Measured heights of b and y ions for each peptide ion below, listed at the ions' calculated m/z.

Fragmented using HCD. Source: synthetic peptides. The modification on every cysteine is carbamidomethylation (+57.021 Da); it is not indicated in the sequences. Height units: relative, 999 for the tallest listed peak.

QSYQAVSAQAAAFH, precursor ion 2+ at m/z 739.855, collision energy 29
156.08 | 919 = y1+ / 216.10 | 400 = b2+ / 303.15 | 589 = y2+ / 374.18 | 470 = y3+ / 379.16 | 649 = b3+
445.22 | 320 = y4+ / 507.22 | 120 = b4+ / 516.26 | 280 = y5+ / 550.78 | 20 = y11++ / 578.26 | 130 = b5+
632.31 | 50 = y12++ / 644.32 | 140 = y6+ / 677.33 | 60 = b6+ / 715.35 | 260 = y7+ / 802.38 | 999 = y8+
901.45 | 480 = y9+ / 972.49 | 490 = y10+ / 1100.55 | 120 = y11+ / 1263.61 | 120 = y12+ / 1323.63 | 10 = b13+
1350.64 | 30 = y13+

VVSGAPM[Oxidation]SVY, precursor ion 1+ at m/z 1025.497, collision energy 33
182.08 | 10 = y1+ / 199.14 | 40 = b2+ / 343.20 | 20 = b4+ / 368.18 | 20 = y3+ / 414.23 | 70 = b5+
511.29 | 30 = b6+ / 515.22 | 30 = y4+ / 612.27 | 999 = y5+ / 658.32 | 30 = b7+ / 683.31 | 30 = y6+
745.35 | 60 = b8+ / 844.42 | 30 = b9+

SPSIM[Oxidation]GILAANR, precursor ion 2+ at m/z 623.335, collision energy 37
175.12 | 147 = y1+ / 185.09 | 431 = b2+ / 272.12 | 337 = b3+ / 289.16 | 42 = y2+ / 360.20 | 116 = y3+
385.21 | 42 = b4+ / 431.24 | 294 = y4+ / 487.78 | 21 = y9++ / 532.24 | 11 = b5+ / 544.32 | 536 = y5+
579.82 | 74 = y11++ / 657.40 | 137 = y6+ / 714.43 | 999 = y7+ / 861.46 | 347 = y8+ / 974.55 | 74 = y9+
1061.58 | 137 = y10+

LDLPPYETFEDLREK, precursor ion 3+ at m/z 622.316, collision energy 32
229.12 | 170 = b2+ / 273.17 | 30 = y4++ / 342.20 | 20 = b3+ / 432.26 | 10 = y3+ / 545.34 | 130 = y4+
583.79 | 20 = y9++ / 660.37 | 40 = y5+ / 665.32 | 40 = y10++ / 713.85 | 310 = y11++ / 762.37 | 999 = y12++
789.41 | 30 = y6+ / 818.91 | 40 = y13++ / 876.43 | 10 = y14++ / 936.48 | 40 = y7+ / 1037.53 | 60 = y8+
1166.57 | 50 = y9+ / 1329.63 | 30 = y10+ / 1426.68 | 80 = y11+

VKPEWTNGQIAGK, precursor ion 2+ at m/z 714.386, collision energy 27
147.11 | 10 = y1+ / 204.13 | 40 = y2+ / 228.17 | 180 = b2+ / 275.17 | 60 = y3+ / 388.26 | 10 = y4+
454.27 | 10 = b4+ / 573.34 | 20 = y6+ / 600.80 | 999 = y11++ / 664.85 | 140 = y12++ / 687.38 | 50 = y7+
788.43 | 90 = y8+ / 974.51 | 160 = y9+ / 1103.55 | 40 = y10+ / 1200.60 | 649 = y11+ / 1224.64 | 20 = b11+

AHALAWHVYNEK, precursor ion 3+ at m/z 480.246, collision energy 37
147.11 | 210 = y1+ / 209.10 | 999 = b2+ / 276.16 | 150 = y2+ / 280.14 | 290 = b3+ / 390.20 | 190 = y3+
393.22 | 180 = b4+ / 394.20 | 120 = b7++ / 395.20 | 250 = y6++ / 443.74 | 30 = b8++ / 464.26 | 150 = b5+
488.24 | 50 = y7++ / 523.76 | 30 = y8++ / 553.26 | 360 = y4+ / 580.30 | 70 = y9++ / 615.82 | 20 = y10++
650.34 | 60 = b6+ / 652.33 | 290 = y5+ / 787.40 | 20 = b7+ / 789.39 | 170 = y6+ / 975.47 | 40 = y7+
1046.51 | 50 = y8+

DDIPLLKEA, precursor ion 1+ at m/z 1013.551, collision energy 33
219.10 | 30 = y2+ / 231.06 | 110 = b2+ / 344.15 | 699 = b3+ / 347.19 | 789 = y3+ / 441.20 | 999 = b4+
460.28 | 330 = y4+ / 554.28 | 589 = b5+ / 573.36 | 30 = y5+ / 667.37 | 130 = b6+ / 670.41 | 689 = y6+
783.50 | 130 = y7+ / 924.50 | 170 = b8+

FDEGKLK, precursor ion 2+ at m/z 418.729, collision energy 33
147.11 | 160 = y1+ / 260.20 | 200 = y2+ / 263.10 | 310 = b2+ / 345.20 | 50 = y6++ / 388.29 | 70 = y3+
392.15 | 30 = b3+ / 445.31 | 370 = y4+ / 574.36 | 609 = y5+ / 577.26 | 20 = b5+ / 689.38 | 999 = y6+